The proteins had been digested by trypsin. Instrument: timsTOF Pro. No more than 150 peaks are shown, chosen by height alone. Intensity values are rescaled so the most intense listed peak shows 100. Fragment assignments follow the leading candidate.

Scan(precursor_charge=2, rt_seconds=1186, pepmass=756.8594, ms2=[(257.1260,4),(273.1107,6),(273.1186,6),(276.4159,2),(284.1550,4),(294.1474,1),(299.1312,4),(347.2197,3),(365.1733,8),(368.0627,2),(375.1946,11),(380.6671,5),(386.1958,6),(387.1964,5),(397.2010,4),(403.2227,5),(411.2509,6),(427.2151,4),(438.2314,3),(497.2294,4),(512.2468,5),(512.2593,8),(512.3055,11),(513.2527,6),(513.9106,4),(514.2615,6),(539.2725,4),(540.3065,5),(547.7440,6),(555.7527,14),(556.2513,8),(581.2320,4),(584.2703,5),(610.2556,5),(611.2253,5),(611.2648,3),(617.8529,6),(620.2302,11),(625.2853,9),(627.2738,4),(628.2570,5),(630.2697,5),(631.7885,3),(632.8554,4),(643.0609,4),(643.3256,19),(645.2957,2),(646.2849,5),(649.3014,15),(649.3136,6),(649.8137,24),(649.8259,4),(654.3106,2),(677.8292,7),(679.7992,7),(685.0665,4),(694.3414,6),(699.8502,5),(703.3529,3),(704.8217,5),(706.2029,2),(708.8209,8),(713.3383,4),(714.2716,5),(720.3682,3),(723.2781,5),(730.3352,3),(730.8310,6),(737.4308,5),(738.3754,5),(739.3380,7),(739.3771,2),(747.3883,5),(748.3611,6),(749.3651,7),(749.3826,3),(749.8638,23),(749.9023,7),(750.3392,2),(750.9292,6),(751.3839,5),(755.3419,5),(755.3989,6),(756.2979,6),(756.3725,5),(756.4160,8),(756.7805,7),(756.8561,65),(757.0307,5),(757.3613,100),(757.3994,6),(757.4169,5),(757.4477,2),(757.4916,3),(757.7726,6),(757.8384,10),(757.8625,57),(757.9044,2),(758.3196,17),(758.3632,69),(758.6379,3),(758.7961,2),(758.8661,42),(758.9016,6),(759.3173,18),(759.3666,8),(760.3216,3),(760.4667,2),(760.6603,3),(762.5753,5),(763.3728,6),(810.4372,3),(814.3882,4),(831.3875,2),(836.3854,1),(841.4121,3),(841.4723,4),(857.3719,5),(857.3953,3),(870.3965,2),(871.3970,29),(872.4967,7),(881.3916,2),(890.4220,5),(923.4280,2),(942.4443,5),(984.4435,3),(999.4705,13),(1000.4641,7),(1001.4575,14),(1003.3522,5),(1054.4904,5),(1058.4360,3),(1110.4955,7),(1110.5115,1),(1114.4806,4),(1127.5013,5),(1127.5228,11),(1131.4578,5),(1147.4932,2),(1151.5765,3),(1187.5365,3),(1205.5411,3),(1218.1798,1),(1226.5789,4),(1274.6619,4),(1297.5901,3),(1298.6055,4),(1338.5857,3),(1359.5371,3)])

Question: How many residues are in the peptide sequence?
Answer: It contains 13 residues.

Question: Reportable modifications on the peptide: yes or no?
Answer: The answer is no.

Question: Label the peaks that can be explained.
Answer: 273.1186 -> b3, 375.1946 -> y3, 386.1958 -> b4, 497.2294 -> b5-NH3, 512.2593 -> y4, 555.7527 -> y9-NH3++, 556.2513 -> y9-NH3++ iso1, 610.2556 -> y5-NH3, 611.2648 -> y5-NH3 iso1, 625.2853 -> b6-NH3, 627.2738 -> y5, 649.3136 -> y11++, 704.8217 -> y12-NH3++, 713.3383 -> y12++, 738.3754 -> b7-NH3, 739.3771 -> b7-NH3 iso1, 748.3611 -> precursor-NH3++, 756.8561 -> precursor++, 757.3613 -> precursor++ iso1, 871.3970 -> y7, 984.4435 -> b9-NH3, 999.4705 -> y8, 1001.4575 -> b9, 1110.4955 -> y9-NH3, 1127.5228 -> y9, 1297.5901 -> y11, 1338.5857 -> b12

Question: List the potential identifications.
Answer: SQGLQQIMDHEAR
Certainty: 0.99

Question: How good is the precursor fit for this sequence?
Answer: -7.2 ppm, based on a calculated m/z of 756.8648.

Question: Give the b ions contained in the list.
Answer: b3, b4, b9 and b12.